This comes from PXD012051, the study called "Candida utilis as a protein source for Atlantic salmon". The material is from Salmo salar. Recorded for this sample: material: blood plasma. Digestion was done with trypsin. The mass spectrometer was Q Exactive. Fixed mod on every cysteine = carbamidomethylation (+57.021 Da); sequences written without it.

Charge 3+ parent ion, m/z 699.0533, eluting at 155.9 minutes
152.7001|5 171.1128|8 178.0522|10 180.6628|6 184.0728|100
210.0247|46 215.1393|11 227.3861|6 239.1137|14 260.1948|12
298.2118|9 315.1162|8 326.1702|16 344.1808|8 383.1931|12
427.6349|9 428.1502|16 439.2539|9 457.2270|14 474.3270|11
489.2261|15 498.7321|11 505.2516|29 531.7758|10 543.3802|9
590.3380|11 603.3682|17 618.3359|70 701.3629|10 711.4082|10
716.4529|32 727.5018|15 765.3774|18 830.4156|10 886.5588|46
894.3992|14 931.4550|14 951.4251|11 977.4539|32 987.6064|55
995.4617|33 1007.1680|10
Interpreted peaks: 171.1128 (int(GI)), 215.1393 (int(TI)), 260.1948 (y2), 326.1702 (int(ETI-H2O)), 344.1808 (int(ETI)), 383.1931 (b6++), 474.3270 (y4), 489.2261 (b8-H2O++), 505.2516 (b4), 590.3380 (a5), 603.3682 (y5), 618.3359 (b5), 716.4529 (y6), 765.3774 (b6), 830.4156 (b7-CH4SO), 886.5588 (y8), 894.3992 (b7), 931.4550 (b8-CH4SO), 977.4539 (b8-H2O), 987.6064 (y9), 995.4617 (b8)
Leading candidate: RFSNLM[+15.9949]ETITGIIETLIK (confidence 99%)
Calculated mass: 2094.1395 Da
Bonds covered: 11 of 17
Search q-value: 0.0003
Source protein: Apolipoprotein B-100 (apoba, A0A1S3SQ44)
Protein positions: 4170-4187
Organism: Salmo salar
Measured neutral mass: 2094.138 Da